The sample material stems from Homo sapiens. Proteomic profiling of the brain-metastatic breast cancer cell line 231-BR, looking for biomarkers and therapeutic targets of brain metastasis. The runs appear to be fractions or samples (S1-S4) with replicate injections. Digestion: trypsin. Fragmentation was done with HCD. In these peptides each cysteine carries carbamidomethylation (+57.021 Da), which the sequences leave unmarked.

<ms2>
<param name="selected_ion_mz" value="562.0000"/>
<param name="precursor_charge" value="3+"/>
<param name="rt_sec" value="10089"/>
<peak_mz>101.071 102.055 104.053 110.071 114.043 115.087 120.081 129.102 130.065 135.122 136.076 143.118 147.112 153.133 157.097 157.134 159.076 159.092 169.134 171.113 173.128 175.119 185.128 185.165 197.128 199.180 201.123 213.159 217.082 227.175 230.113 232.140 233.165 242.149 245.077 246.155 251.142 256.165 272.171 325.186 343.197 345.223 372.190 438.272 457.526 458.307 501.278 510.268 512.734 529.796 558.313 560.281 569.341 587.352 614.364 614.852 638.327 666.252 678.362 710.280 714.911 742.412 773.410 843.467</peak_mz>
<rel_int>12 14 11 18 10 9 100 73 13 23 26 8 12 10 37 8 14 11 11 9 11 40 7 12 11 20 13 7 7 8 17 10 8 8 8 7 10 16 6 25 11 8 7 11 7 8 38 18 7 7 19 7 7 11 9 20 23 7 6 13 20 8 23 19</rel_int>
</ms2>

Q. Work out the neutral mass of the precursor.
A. 1682.978 Da, found by subtracting 1.00728 from the m/z and multiplying the difference by 3.

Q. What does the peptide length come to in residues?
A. It contains 15 residues.

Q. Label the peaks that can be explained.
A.
101.07: Q immonium
129.10: a1
157.10: b1
175.12: y1
251.14: y4 2+
256.17: b2
325.19: b3-H2O
343.20: b3
438.27: b4-H2O
501.28: y4
529.80: y9 2+
558.31: y10 2+
614.36: y5
614.85: y11 2+
714.91: y13 2+
742.41: y6
843.47: y7

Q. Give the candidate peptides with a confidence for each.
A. [Carbamyl]-LVSLIGSKTQIPTQR
Conf.: 0.90

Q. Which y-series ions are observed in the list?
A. y1, y4, y5, y6, y7, y9, y10, y11 and y13.

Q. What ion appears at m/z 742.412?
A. The ion y6 gives the peak at m/z 742.412; it corresponds to the last 6 residues (QIPTQR), charge 1+.